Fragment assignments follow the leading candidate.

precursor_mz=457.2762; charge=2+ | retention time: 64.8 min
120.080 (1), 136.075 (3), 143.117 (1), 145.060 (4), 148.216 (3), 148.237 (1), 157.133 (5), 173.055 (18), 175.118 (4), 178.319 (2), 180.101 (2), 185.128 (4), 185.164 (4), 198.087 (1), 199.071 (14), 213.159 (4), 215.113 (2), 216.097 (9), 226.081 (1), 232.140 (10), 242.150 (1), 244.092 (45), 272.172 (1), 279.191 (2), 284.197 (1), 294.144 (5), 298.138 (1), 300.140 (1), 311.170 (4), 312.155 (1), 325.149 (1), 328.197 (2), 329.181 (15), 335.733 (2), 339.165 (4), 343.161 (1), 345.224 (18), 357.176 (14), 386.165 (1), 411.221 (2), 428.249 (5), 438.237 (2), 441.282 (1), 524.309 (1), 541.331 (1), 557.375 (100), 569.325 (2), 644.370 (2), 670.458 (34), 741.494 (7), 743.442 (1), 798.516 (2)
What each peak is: a2 at 145.060; internal AI-28 at 157.133; b2 at 173.055; y1 at 175.118; internal AI at 185.128; internal IV-28 at 185.164; internal IV at 213.159; y2-17 at 215.113; a3 at 216.097; b3-18 at 226.081; y2 at 232.140; internal GAI at 242.150; b3 at 244.092; y5^2 at 279.191; internal AIV at 284.197; y3-17 at 328.197; a4 at 329.181; y6^2 at 335.733; b4-18 at 339.165; y3 at 345.224; b4 at 357.176; b5-18 at 438.237; y4-17 at 441.282; a6 at 541.331; y5 at 557.375; b6 at 569.325; y6 at 670.458; y7 at 741.494; y8 at 798.516
Ranked matches:
#1 N[Deamidated]GAIVLLGR - 0.99
PTMs: deamidation on N1
Share of listed intensity explained: 85%
Cleavages seen: 7 of 8
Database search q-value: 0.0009
Observed mass: 912.538 Da
Order taken from the database: V5-L6

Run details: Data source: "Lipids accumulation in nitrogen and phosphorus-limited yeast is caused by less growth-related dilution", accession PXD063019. Organisms in this study: Yarrowia lipolytica and Rhodotorula toruloides. The peptides result from digestion with trypsin. These are HCD spectra.